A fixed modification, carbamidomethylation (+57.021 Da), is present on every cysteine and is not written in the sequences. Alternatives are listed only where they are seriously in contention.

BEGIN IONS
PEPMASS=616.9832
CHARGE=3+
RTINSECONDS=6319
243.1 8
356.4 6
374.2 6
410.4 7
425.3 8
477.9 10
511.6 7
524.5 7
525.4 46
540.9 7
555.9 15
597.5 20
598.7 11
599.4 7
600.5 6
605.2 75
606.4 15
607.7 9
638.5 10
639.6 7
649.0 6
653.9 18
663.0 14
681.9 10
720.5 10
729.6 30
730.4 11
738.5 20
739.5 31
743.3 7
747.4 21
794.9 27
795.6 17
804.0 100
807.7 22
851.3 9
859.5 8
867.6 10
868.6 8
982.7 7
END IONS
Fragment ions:
410.4 y3 +QPR(+10)
525.4 y4 +D
638.5 y5 +I
739.5 y6 +T
867.6 y7 +Q
681.9 y11++
747.4 y12++ +M
804.0 y13++ +I
243.1 b2 +LE
356.4 b3 +I
738.5 b6 +MNH
982.7 b8 +ML
555.9 b9++ +Q
663.0 b11++ +TI
425.3 y7-H2O++
859.5 y14-H2O++
597.5 b10-H2O++
653.9 b11-H2O++
720.5 b12++ or b6-H2O
Proposed sequence: LEIMNHMLQTIDQPR(+10)
P(correct): 99%
Modified residues: a heavy SILAC label on R15; Mass error: +0.9 ppm; Backbone bonds with an ion: 9 of 14; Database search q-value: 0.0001; Source protein: Polyribonucleotide nucleotidyltransferase (pnp, A6QGH3)

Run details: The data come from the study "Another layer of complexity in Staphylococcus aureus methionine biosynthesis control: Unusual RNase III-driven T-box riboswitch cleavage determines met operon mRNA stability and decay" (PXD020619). Organism(s): Staphylococcus aureus subsp. aureus str. Newman. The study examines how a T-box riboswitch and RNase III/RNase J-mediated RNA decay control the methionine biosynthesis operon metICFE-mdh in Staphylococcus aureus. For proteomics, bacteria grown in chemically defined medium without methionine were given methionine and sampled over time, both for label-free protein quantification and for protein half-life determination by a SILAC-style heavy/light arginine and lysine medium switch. Enzyme used for proteolysis: trypsin. The fragments were produced by CID. The fragment scans are low resolution (about ±0.5 m/z).